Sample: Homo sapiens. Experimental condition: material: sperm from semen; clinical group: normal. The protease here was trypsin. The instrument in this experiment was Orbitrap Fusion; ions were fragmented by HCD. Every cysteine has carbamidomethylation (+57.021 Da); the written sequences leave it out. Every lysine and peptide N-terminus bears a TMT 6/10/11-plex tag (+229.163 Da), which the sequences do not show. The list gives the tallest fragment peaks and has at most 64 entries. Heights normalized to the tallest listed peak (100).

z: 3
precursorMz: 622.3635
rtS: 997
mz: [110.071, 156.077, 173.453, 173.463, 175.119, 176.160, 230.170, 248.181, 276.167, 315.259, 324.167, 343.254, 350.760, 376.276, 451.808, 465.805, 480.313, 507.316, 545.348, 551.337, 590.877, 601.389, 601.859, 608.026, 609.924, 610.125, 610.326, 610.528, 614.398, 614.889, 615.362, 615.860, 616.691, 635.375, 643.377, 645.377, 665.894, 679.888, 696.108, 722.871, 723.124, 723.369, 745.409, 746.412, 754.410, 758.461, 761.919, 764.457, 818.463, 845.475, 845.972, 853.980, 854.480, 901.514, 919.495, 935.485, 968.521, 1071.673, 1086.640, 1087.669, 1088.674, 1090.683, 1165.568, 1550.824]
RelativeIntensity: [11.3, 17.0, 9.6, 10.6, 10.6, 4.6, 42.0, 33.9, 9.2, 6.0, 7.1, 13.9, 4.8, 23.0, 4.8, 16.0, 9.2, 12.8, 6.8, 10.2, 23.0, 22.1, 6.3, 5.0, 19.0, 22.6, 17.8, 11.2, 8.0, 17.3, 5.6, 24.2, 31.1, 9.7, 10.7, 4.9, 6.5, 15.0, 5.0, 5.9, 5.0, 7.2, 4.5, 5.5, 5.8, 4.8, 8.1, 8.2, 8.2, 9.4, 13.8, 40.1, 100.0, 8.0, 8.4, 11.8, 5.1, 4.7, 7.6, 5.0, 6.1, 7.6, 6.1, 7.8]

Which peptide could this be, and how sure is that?
- LKTEGNEQMK (prob. 99%)

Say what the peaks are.
376.276 y1 | 507.316 y2 | 635.375 y3 | 935.485 y6 | 1165.568 y8 | 761.919 y9 2+ | 343.254 b1 | 350.760 b2 2+ | 465.805 b4 2+ | 551.337 b6 2+ | 615.860 b7 2+ | 679.888 b8 2+ | 745.409 b9 2+ | 746.412 y4-H2O | 315.259 a1 | 616.691 p-NH3 3+ | 645.377 internal KTEG | 230.170 whole tag

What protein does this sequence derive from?
Small glutamine-rich tetratricopeptide repeat-containing protein alpha (SGTA, O43765), residues 94 to 103.

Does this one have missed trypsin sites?
1, after K2.

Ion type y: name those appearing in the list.
y1, y2, y3, y6, y8 and y9.